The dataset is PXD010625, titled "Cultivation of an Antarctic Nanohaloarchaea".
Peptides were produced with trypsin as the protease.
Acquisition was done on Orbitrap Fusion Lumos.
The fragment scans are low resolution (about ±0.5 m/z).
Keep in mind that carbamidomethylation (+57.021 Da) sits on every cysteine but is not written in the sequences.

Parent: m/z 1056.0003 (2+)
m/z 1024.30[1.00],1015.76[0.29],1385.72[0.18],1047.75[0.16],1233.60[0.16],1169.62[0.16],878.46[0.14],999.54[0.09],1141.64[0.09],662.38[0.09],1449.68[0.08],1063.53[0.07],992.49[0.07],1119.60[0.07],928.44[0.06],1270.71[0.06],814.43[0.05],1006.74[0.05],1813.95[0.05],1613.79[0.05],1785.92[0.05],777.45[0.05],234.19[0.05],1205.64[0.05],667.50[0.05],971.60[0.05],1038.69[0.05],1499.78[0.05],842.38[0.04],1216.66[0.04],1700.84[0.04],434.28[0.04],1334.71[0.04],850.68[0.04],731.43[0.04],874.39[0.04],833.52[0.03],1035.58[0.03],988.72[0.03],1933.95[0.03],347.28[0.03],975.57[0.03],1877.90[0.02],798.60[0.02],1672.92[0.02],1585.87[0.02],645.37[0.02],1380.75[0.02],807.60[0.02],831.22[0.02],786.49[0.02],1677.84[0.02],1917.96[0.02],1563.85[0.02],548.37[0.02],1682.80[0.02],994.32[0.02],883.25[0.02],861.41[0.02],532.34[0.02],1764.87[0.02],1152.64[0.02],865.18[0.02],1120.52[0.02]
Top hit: RM(ox)ANNQFNAGITDNNSLSK, very high, 99%
Modifications: oxidation on M2
Calculated mass: 2109.9862 Da
Bonds covered: 10 of 18
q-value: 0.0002
Stretches of unproven order: R1-Q6, F7-N8, I11-T12, S18-K19
Matched peaks: 1047.75 [parent-NH3++] | 1233.60 [y12 or b11] | 878.46 [y8 or b7] | 662.38 [y6] | 1449.68 [b13] | 1063.53 [b9] | 992.49 [b8] | 1119.60 [y11] | 777.45 [y7] | 234.19 [y2] | 1205.64 [a11] | 434.28 [y4] | 1334.71 [b12] | 731.43 [b6] | 1035.58 [a9] | 975.57 [b8-NH3] | 1877.90 [b17] | 645.37 [y6-NH3] | 1380.75 [y13] | 1677.84 [b15] | 1563.85 [b14] | 548.37 [y5] | 1764.87 [b16] | 1120.52 [b10]